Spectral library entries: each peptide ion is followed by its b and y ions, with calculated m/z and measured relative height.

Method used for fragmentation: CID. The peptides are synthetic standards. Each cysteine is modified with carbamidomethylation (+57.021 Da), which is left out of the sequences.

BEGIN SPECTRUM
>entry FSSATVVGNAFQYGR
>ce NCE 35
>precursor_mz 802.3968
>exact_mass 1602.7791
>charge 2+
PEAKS
m/z 232.140 (20) y2
m/z 393.177 (10) b4
m/z 395.204 (150) y3
m/z 428.209 (20) y7^2+
m/z 494.225 (20) b5
m/z 506.254 (20) y9^2+
m/z 523.262 (140) y4
m/z 593.293 (100) b6
m/z 670.331 (240) y5
m/z 685.347 (30) y13^2+
m/z 692.361 (100) b7
m/z 741.368 (110) y6
m/z 749.383 (30) b8
m/z 855.411 (200) y7
m/z 863.426 (20) b9
m/z 912.432 (999) y8
m/z 934.463 (80) b10
m/z 1011.501 (869) y9
m/z 1081.531 (50) b11
m/z 1110.569 (190) y10
m/z 1209.590 (100) b12
m/z 1211.617 (130) y11
m/z 1282.654 (20) y12
m/z 1372.653 (50) b13
m/z 1429.675 (20) b14
END SPECTRUM

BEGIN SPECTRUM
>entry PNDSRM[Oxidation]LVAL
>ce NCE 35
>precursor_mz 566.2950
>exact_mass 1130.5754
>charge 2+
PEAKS
m/z 203.139 (100) y2
m/z 212.103 (80) b2
m/z 302.207 (20) y3
m/z 327.130 (140) b3
m/z 359.153 (40) b6^2+
m/z 414.162 (10) b4
m/z 415.292 (300) y4
m/z 465.229 (999) b8^2+
m/z 500.748 (889) b9^2+
m/z 517.769 (20) y9^2+
m/z 570.263 (20) b5
m/z 717.298 (20) b6
m/z 718.428 (50) y6
m/z 805.460 (70) y7
m/z 830.383 (130) b7
m/z 920.487 (80) y8
m/z 929.451 (270) b8
m/z 1000.488 (70) b9
m/z 1034.530 (40) y9
END SPECTRUM

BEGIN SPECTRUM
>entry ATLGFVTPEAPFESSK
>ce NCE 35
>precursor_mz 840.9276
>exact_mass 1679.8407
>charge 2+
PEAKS
m/z 321.177 (20) y3
m/z 490.266 (50) b5
m/z 546.764 (10) y10^2+
m/z 589.334 (110) b6
m/z 669.832 (10) y12^2+
m/z 690.382 (190) b7
m/z 694.341 (140) y6
m/z 698.343 (30) y13^2+
m/z 754.885 (90) y14^2+
m/z 765.378 (60) y7
m/z 805.409 (10) y15^2+
m/z 894.420 (20) y8
m/z 916.477 (30) b9
m/z 987.515 (80) b10
m/z 991.473 (999) y9
m/z 1092.521 (749) y10
m/z 1191.589 (310) y11
m/z 1338.658 (50) y12
m/z 1360.678 (30) b13
m/z 1395.679 (30) y13
m/z 1447.710 (10) b14
END SPECTRUM

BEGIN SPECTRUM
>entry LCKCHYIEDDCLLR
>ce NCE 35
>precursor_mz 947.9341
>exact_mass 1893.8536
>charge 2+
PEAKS
m/z 274.122 (30) b2
m/z 288.203 (20) y2
m/z 401.287 (20) y3
m/z 402.217 (40) b3
m/z 561.318 (669) y4
m/z 562.248 (370) b4
m/z 598.784 (30) y9^2+
m/z 610.265 (30) b9^2+
m/z 667.314 (70) y10^2+
m/z 676.345 (779) y5
m/z 699.307 (240) b5
m/z 747.329 (120) y11^2+
m/z 791.372 (410) y6
m/z 804.336 (20) b12^2+
m/z 811.377 (709) y12^2+
m/z 860.878 (30) b13^2+
m/z 862.370 (420) b6
m/z 891.392 (320) y13^2+
m/z 920.414 (679) y7
m/z 975.454 (370) b7
m/z 1033.498 (929) y8
m/z 1104.496 (250) b8
m/z 1196.562 (999) y9
m/z 1219.523 (559) b9
m/z 1333.620 (909) y10
m/z 1334.550 (949) b10
m/z 1493.651 (519) y11
m/z 1494.581 (260) b11
m/z 1607.665 (40) b12
m/z 1621.746 (80) y12
m/z 1720.749 (160) b13
END SPECTRUM

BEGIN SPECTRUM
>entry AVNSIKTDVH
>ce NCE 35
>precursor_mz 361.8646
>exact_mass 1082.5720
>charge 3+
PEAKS
m/z 171.113 (70) b2
m/z 255.145 (50) y2
m/z 400.219 (20) y7^2+
m/z 415.224 (30) b8^2+
m/z 457.241 (999) y8^2+
m/z 506.775 (90) y9^2+
END SPECTRUM

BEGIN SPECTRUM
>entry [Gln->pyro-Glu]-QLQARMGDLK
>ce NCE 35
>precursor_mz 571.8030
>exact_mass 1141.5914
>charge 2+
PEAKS
m/z 225.123 (10) b2
m/z 260.197 (330) y2
m/z 353.182 (30) b3
m/z 424.219 (10) b4
m/z 432.245 (20) y4
m/z 459.745 (10) y8^2+
m/z 498.750 (20) b9^2+
m/z 563.286 (160) y5
m/z 580.320 (20) b5
m/z 711.361 (20) b6
m/z 719.387 (10) y6
m/z 768.382 (10) b7
m/z 790.424 (20) y7
m/z 883.409 (999) b8
m/z 996.493 (130) b9
END SPECTRUM

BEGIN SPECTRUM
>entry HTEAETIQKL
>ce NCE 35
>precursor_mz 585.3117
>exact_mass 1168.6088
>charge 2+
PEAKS
m/z 239.114 (430) b2
m/z 260.197 (360) y2
m/z 368.156 (60) b3
m/z 388.255 (110) y3
m/z 391.688 (20) b7^2+
m/z 439.194 (50) b4
m/z 455.717 (20) b8^2+
m/z 501.340 (60) y4
m/z 516.782 (20) y9^2+
m/z 519.764 (280) b9^2+
m/z 568.236 (669) b5
m/z 602.387 (150) y5
m/z 669.284 (170) b6
m/z 731.430 (60) y6
m/z 782.368 (440) b7
m/z 802.467 (190) y7
m/z 910.427 (999) b8
m/z 931.509 (470) y8
m/z 1032.557 (370) y9
m/z 1038.521 (50) b9
END SPECTRUM

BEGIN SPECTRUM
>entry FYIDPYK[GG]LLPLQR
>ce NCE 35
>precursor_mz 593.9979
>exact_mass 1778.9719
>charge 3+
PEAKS
m/z 257.161 (60) y4^2+
m/z 311.139 (120) b2
m/z 313.703 (20) y5^2+
m/z 416.262 (20) y3
m/z 424.223 (60) b3
m/z 491.314 (20) y7^2+
m/z 513.314 (999) y4
m/z 521.256 (20) b7^2+
m/z 539.250 (180) b4
m/z 572.846 (10) y8^2+
m/z 577.798 (90) b8^2+
m/z 621.372 (140) y9^2+
m/z 626.398 (70) y5
m/z 634.340 (589) b9^2+
m/z 636.303 (20) b5
m/z 678.885 (70) y10^2+
m/z 735.427 (210) y11^2+
m/z 739.482 (30) y6
m/z 799.366 (60) b6
m/z 816.959 (20) y12^2+
m/z 1041.504 (20) b7
m/z 1154.588 (50) b8
m/z 1267.672 (20) b9
END SPECTRUM

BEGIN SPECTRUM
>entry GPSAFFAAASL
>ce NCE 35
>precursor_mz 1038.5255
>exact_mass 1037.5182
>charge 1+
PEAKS
m/z 460.219 (20) b5
m/z 579.314 (110) y6
m/z 607.287 (80) b6
m/z 678.325 (220) b7
m/z 726.382 (30) y7
m/z 749.362 (430) b8
m/z 797.419 (40) y8
m/z 820.399 (999) b9
m/z 907.431 (819) b10
END SPECTRUM

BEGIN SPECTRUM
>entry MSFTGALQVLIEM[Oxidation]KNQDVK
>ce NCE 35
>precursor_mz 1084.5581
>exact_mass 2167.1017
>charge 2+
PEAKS
m/z 361.208 (98) y3
m/z 366.148 (33) b3
m/z 467.196 (82) b4
m/z 489.267 (115) y4
m/z 524.217 (98) b5
m/z 595.254 (180) b6
m/z 603.310 (344) y5
m/z 617.329 (49) y10^2+
m/z 666.863 (65) y11^2+
m/z 708.339 (131) b7
m/z 730.893 (82) y12^2+
m/z 731.405 (295) y6
m/z 783.407 (98) b14^2+
m/z 787.435 (328) y13^2+
m/z 822.953 (180) y14^2+
m/z 836.397 (311) b8
m/z 840.428 (65) b15^2+
m/z 851.464 (180) y15^2+
m/z 878.440 (524) y7
m/z 901.988 (229) y16^2+
m/z 904.458 (213) b16^2+
m/z 935.466 (720) b9
m/z 961.971 (344) b17^2+
m/z 975.522 (475) y17^2+
m/z 1007.483 (999) y8
m/z 1011.505 (377) b18^2+
m/z 1019.038 (328) y18^2+
m/z 1048.550 (655) b10
m/z 1120.567 (672) y9
m/z 1161.634 (262) b11
m/z 1233.651 (802) y10
m/z 1290.676 (246) b12
m/z 1332.719 (540) y11
m/z 1437.712 (115) b13
m/z 1460.778 (475) y12
m/z 1565.807 (115) b14
m/z 1573.862 (229) y13
m/z 1644.899 (49) y14
m/z 1679.849 (65) b15
m/z 1701.920 (98) y15
m/z 1802.968 (33) y16
m/z 1807.908 (82) b16
m/z 1922.935 (344) b17
END SPECTRUM

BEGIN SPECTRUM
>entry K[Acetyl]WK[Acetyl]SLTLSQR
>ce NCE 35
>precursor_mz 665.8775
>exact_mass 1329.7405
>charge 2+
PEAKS
m/z 303.178 (60) y2
m/z 357.192 (270) b2
m/z 390.210 (480) y3
m/z 487.785 (20) y8^2+
m/z 503.294 (270) y4
m/z 527.298 (669) b3
m/z 580.825 (60) y9^2+
m/z 604.341 (500) y5
m/z 614.330 (120) b4
m/z 717.425 (210) y6
m/z 727.414 (120) b5
m/z 804.457 (999) y7
m/z 828.461 (90) b6
m/z 941.545 (110) b7
m/z 974.563 (919) y8
m/z 1028.578 (30) b8
m/z 1156.636 (30) b9
m/z 1160.642 (50) y9
END SPECTRUM

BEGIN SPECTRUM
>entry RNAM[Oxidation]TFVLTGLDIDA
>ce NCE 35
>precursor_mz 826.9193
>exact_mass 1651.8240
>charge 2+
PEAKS
m/z 318.166 (40) y3
m/z 342.188 (20) b3
m/z 433.193 (50) y4
m/z 475.250 (10) b8^2+
m/z 489.224 (60) b4
m/z 525.774 (110) b9^2+
m/z 546.277 (30) y5
m/z 554.284 (40) b10^2+
m/z 590.271 (50) b5
m/z 603.298 (140) y6
m/z 610.826 (210) b11^2+
m/z 668.340 (999) b12^2+
m/z 704.346 (320) y7
m/z 724.882 (490) b13^2+
m/z 737.340 (559) b6
m/z 782.395 (559) b14^2+
m/z 817.430 (460) y8
m/z 836.408 (470) b7
m/z 916.499 (100) y9
m/z 949.492 (599) b8
m/z 1050.540 (440) b9
m/z 1063.567 (30) y10
m/z 1107.562 (100) b10
m/z 1164.615 (30) y11
m/z 1220.646 (350) b11
m/z 1335.673 (160) b12
END SPECTRUM

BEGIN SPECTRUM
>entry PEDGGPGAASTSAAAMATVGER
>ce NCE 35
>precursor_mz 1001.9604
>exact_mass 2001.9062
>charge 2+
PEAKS
m/z 342.130 (70) b3
m/z 361.183 (130) y3
m/z 399.151 (10) b4
m/z 456.173 (50) b5
m/z 460.251 (90) y4
m/z 553.225 (20) b6
m/z 561.299 (250) y5
m/z 610.247 (40) b7
m/z 632.336 (310) y6
m/z 661.822 (10) y14^2+
m/z 681.284 (120) b8
m/z 752.321 (150) b9
m/z 763.377 (400) y7
m/z 774.378 (220) y17^2+
m/z 802.888 (80) y18^2+
m/z 831.399 (60) y19^2+
m/z 834.414 (460) y8
m/z 839.353 (60) b10
m/z 888.913 (60) y20^2+
m/z 905.451 (420) y9
m/z 940.401 (70) b11
m/z 953.434 (40) y21^2+
m/z 976.488 (290) y10
m/z 1027.433 (30) b12
m/z 1063.520 (460) y11
m/z 1098.470 (50) b13
m/z 1164.568 (400) y12
m/z 1169.507 (70) b14
m/z 1240.544 (80) b15
m/z 1251.600 (919) y13
m/z 1322.637 (999) y14
m/z 1371.584 (100) b16
m/z 1393.674 (190) y15
m/z 1442.622 (70) b17
m/z 1450.695 (70) y16
m/z 1543.669 (30) b18
m/z 1547.748 (340) y17
m/z 1604.770 (70) y18
m/z 1642.738 (40) b19
m/z 1661.791 (90) y19
m/z 1776.818 (30) y20
m/z 1828.802 (40) b21
END SPECTRUM